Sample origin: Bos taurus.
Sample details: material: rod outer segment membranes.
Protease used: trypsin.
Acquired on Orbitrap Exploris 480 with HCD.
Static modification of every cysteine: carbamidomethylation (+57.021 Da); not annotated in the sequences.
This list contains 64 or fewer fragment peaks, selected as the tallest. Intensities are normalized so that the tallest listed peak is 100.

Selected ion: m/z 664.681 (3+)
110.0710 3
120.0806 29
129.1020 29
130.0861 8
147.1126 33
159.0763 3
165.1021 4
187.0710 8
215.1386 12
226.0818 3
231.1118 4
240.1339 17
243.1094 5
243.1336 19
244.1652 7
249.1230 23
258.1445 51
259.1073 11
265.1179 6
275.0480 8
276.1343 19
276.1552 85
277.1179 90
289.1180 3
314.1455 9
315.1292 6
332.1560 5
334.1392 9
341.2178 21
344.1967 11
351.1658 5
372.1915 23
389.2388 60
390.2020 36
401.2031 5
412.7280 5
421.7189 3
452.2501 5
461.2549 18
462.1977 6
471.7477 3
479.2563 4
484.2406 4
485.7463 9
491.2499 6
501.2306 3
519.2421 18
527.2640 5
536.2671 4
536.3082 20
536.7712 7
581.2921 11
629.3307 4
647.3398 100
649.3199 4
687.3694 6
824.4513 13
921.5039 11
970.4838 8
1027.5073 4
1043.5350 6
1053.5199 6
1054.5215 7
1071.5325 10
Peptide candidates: {"AGPHRPAPGETPPEEKPPK": "good"}
Modified residues: none | Elemental formula: C88H138N26O27 | Explained intensity: 22% | Protein match: Rod outer segment membrane protein 1 (ROM1, P52205)
Fragment assignments: y1 147.1126; y1-18 129.1020; y3 341.2178; y8(2+) 461.2549; y7 824.4513; y8 921.5039; b11 1071.5325; b10(2+) 485.7463; b10 970.4838; y1-17 130.0861; y2 244.1652; b11-18 iso1 1054.5215; b11-18 1053.5199; a11 1043.5350; b7 687.3694; y8-18(2+) 452.2501; b11-18(2+) 527.2640; y7(2+) 412.7280; b11(2+) 536.2671; imm. H 110.0710